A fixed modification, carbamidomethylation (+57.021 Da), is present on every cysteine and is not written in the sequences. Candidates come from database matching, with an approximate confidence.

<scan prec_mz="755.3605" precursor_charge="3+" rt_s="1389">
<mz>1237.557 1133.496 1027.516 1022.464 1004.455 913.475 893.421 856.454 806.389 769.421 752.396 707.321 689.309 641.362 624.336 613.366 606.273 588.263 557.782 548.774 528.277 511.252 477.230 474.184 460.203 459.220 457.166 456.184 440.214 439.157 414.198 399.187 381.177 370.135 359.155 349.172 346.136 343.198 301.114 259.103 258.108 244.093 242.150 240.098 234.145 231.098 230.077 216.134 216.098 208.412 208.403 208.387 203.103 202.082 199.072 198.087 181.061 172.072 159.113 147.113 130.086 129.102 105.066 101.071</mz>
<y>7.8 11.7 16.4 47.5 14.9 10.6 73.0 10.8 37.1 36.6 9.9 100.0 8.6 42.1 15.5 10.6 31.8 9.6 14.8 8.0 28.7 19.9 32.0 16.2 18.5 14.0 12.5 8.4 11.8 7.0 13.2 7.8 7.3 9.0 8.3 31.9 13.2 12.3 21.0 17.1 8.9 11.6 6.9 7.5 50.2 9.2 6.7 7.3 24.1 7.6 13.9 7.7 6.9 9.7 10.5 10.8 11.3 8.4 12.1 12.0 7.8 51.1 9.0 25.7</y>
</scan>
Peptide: KVDNALQSGNSQESVTEQDSK
Probability correct: 0.99
Molecular formula: C90H150N28O40
Monoisotopic mass: 2263.0564 Da
Share of listed intensity explained: 89%
Observed mass: 2263.060 Da
Annotation: [(101.071, "immonium Q"), (129.102, "y1-H2O+"), (130.086, "y1-NH3+"), (147.113, "y1+"), (172.072, "internal-GN"), (198.087, "internal-QS-H2O"), (202.082, "internal-NS"), (203.103, "internal-TE-CO"), (216.098, "internal-QS"), (216.134, "y2-H2O+"), (230.077, "internal-DN"), (231.098, "internal-TE"), (234.145, "y2+"), (240.098, "internal-QE-H2O"), (242.150, "internal-LQ"), (244.093, "internal-QD"), (258.108, "internal-QE"), (259.103, "internal-SGN"), (301.114, "internal-DNA"), (343.198, "b3+"), (346.136, "internal-SGNS"), (349.172, "y3+"), (359.155, "internal-TEQ"), (414.198, "internal-DNAL"), (440.214, "b4-NH3+"), (459.220, "y4-H2O+"), (460.203, "y4-NH3+"), (474.184, "internal-TEQD"), (477.230, "y4+"), (511.252, "b5-NH3+"), (528.277, "b5+"), (548.774, "b11-H2O++"), (557.782, "b11++"), (588.263, "y5-H2O+"), (606.273, "y5+"), (613.366, "a6+"), (624.336, "b6-NH3+"), (641.362, "b6+"), (689.309, "y6-H2O+"), (707.321, "y6+"), (752.396, "b7-NH3+"), (769.421, "b7+"), (806.389, "y7+"), (856.454, "b8+"), (893.421, "y8+"), (913.475, "b9+"), (1004.455, "y9-H2O+"), (1022.464, "y9+"), (1027.516, "b10+"), (1133.496, "y10-NH3+"), (1237.557, "y11+")]

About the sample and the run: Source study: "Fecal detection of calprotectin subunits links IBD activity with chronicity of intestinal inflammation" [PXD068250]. This sample is of Homo sapiens origin. The enzyme used for digestion was trypsin. Instrument used: Orbitrap Eclipse. Fragmentation used: HCD.